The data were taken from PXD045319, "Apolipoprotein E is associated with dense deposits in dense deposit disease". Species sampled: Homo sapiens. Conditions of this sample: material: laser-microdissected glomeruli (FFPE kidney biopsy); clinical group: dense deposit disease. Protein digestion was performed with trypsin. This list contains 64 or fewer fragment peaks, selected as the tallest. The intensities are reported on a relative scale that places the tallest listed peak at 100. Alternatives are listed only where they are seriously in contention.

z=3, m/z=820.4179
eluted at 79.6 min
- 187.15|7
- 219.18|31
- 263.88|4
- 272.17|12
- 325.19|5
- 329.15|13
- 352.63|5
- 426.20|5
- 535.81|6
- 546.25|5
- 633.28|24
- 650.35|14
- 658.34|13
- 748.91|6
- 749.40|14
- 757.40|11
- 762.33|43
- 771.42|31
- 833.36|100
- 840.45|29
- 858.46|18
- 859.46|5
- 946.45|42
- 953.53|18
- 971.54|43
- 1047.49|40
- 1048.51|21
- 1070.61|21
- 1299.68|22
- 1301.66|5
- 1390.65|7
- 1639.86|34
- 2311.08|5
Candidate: (+57.02)-MRDVVLSIVNDLTIAESNC(+57.02)PR (50%)
Observed mass: 2458.232 Da
Fragment assignments: {"272.17": "y2", "546.25": "y4", "633.28": "y5", "762.33": "y6", "833.36": "y7", "946.45": "y8", "1047.49": "y9", "658.34": "b5", "771.42": "b6", "858.46": "b7", "971.54": "b8", "1070.61": "b9", "535.81": "b9^2", "1299.68": "b11", "650.35": "b11^2", "757.40": "b13^2", "840.45": "b7-H2O", "953.53": "b8-H2O", "748.91": "b13-NH3^2", "329.15": "int VND"}